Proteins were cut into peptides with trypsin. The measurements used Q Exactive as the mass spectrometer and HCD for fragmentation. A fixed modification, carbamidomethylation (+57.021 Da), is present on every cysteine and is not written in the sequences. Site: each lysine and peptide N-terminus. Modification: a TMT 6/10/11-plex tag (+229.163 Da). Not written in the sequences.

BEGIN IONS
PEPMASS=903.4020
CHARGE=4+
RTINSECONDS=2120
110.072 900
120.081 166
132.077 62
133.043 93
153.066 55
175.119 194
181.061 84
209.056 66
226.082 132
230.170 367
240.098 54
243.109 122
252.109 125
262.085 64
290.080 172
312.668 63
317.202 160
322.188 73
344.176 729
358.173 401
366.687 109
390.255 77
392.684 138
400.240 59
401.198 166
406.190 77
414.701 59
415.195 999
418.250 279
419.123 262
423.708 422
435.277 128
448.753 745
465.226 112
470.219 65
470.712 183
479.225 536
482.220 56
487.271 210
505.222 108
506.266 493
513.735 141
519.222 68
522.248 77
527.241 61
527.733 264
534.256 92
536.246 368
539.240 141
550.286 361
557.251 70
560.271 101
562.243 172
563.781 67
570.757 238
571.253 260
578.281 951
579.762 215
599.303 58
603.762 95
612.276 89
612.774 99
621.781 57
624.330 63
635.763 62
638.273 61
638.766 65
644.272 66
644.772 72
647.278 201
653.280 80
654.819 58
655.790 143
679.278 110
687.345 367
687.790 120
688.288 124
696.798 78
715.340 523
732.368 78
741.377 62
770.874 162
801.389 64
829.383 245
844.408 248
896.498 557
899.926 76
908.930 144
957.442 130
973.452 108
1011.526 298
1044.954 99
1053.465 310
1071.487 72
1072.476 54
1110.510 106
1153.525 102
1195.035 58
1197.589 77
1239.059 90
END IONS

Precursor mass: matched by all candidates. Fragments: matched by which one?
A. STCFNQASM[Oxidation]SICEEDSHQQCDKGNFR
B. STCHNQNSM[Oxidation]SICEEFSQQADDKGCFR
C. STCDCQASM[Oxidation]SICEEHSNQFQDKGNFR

STCHNQNSM[Oxidation]SICEEFSQQADDKGCFR, labeled B. Counting the matched b and y ions gives 5 for A, 31 for B and 5 for C.

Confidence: 99%
Ions assigned: 415.195 b5++; 578.281 b3; 110.072 Imm-H; 448.753 y5++; 896.498 y5; 479.225 b6++; 715.340 b4; 506.266 y6++; 358.173 b4++; 536.246 b7++; 230.170 whole tag; 687.345 a4; 550.286 a3; 1053.465 y15++; 1011.526 y6; 418.250 b2; 527.733 b7-NH3++; 419.123 int(CEE); 571.253 b8-NH3++; 844.408 y12++; 829.383 b5; 570.757 b8-H2O++; 579.762 b8++; 175.119 y1; 470.712 b6-NH3++; 290.080 int(CE); 120.081 Imm-F; 770.874 y11++; 317.202 b1; 908.930 y13++; 539.240 y4; 957.442 b6; 252.109 int(HN); 688.288 b10-NH3++; 243.109 int(NQ); 687.790 b10-H2O++; 973.452 y14++; 1153.525 y17++; 560.271 b3-H2O; 1044.954 y15-NH3++; 133.043 Imm-C(cam); 653.280 b9++; 696.798 b10++; 390.255 a2; 406.190 b5-H2O++; 1197.589 y8; 899.926 y13-H2O++; 322.188 y2; 644.772 b9-NH3++; 1071.487 b7; 563.781 y7++; 644.272 b9-H2O++; 470.219 b6-H2O++; 262.085 int(TC); 801.389 a5; 527.241 b7-H2O++; 400.240 b2-H2O; 654.819 y9-NH3++; 599.303 y8++; 482.220 y3